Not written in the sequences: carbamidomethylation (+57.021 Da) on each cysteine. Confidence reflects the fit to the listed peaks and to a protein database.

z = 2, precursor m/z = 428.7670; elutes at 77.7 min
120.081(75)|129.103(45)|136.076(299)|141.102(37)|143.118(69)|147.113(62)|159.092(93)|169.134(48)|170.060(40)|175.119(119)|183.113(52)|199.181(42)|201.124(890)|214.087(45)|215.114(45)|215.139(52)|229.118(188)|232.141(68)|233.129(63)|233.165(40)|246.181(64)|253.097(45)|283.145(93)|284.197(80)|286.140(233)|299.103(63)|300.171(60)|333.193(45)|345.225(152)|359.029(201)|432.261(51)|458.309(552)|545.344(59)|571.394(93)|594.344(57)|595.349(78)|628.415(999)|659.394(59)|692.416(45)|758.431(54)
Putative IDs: {"DLGILIGR": 0.99}
Elemental formula: C38H69N11O11 | Calculated mass: 855.5178 Da | Error: +1.9 ppm | Intensity explained: 63% | Cleavages seen: 6 of 7 | Source protein: RNA-binding protein KhpB (khpB, Q2RFI7) | Residues: 98-105 | Protein's organism: Moorella thermoacetica | Stretches of unproven order: D1-L2
Fragment annotation:
| m/z | ion |
|---|---|
| 175.119 | y1 |
| 201.124 | a2 |
| 215.114 | y2-NH3 |
| 229.118 | b2 |
| 232.141 | y2 |
| 284.197 | internal LGI |
| 286.140 | b3 |
| 345.225 | y3 |
| 458.309 | y4 |
| 571.394 | y5 |
| 628.415 | y6 |

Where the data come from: In terms of species, the sample is from Moorella thermoacetica ATCC 39073. Conditions of this sample: strain: ATCC 39073. Proteins were proteolysed with trypsin. Fragment spectra were generated by HCD and measured on Orbitrap Fusion Lumos.